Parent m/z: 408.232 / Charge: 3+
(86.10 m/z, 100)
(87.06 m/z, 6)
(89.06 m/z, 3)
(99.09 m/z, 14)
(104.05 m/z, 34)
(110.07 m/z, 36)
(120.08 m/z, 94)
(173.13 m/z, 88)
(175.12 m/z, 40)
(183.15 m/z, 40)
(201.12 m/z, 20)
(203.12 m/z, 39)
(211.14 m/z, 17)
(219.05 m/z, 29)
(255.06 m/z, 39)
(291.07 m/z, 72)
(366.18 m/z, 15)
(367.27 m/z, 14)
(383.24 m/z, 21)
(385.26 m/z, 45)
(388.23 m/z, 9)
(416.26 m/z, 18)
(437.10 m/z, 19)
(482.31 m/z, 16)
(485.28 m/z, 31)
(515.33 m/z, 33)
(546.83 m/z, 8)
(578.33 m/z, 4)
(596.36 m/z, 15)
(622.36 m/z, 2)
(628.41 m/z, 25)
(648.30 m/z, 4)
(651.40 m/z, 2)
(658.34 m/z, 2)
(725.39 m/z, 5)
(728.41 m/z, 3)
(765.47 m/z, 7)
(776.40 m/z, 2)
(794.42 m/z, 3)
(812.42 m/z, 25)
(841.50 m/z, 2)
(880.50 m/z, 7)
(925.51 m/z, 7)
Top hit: SLPLSEGGPPLR
How sure: 99%
Mods: none; Molecular formula: C54H91N15O17; Theoretical neutral mass: 1221.6717 Da; Intensity explained: 36%; Cleavages seen: 8 of 11; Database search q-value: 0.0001; Source protein: Msx2-interacting protein (Spen, Q62504); Position in protein: 3517-3528; Order taken from the database: S1-L2, P10-L11
Peak assignments: 86.10 -> Imm-L/I, 173.13 -> a2, 175.12 -> y1, 201.12 -> b2, 385.26 -> y3, 482.31 -> y4, 596.36 -> y6, 725.39 -> y7, 794.42 -> y8-H2O, 812.42 -> y8, 925.51 -> y9

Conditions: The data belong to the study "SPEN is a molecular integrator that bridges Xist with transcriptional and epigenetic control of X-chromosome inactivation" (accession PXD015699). Species: Mus musculus. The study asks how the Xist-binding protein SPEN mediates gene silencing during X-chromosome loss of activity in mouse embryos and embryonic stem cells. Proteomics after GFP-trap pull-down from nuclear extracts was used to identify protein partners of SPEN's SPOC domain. Experimental condition: material: nuclear extract; extract: GFP-trap immunoprecipitate. enzyme=trypsin. Spectra were recorded on Q Exactive HF-X using HCD fragmentation.